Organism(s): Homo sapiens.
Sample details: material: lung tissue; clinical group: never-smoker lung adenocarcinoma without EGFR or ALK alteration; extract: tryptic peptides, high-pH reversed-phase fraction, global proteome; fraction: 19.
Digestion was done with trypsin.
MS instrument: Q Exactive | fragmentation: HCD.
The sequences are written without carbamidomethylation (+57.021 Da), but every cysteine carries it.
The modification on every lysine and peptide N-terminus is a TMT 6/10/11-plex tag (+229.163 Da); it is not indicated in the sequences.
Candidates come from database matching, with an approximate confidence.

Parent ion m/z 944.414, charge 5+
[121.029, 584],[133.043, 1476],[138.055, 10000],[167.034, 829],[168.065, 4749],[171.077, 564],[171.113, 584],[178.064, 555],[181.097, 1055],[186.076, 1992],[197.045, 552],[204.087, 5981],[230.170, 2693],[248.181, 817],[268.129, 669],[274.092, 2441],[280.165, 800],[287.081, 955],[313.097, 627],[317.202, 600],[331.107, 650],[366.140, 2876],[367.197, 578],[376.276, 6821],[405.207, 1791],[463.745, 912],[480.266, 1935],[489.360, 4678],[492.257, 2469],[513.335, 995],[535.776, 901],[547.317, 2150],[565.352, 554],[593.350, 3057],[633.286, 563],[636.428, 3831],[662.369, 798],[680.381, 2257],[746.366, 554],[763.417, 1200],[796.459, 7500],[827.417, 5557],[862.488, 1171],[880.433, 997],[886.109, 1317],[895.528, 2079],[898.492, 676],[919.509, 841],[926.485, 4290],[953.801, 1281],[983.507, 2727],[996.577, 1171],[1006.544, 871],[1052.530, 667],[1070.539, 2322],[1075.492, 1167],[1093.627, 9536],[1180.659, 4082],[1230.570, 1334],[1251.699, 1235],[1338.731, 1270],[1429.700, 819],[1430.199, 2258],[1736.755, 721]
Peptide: none found
Neutral mass: 4717.034 Da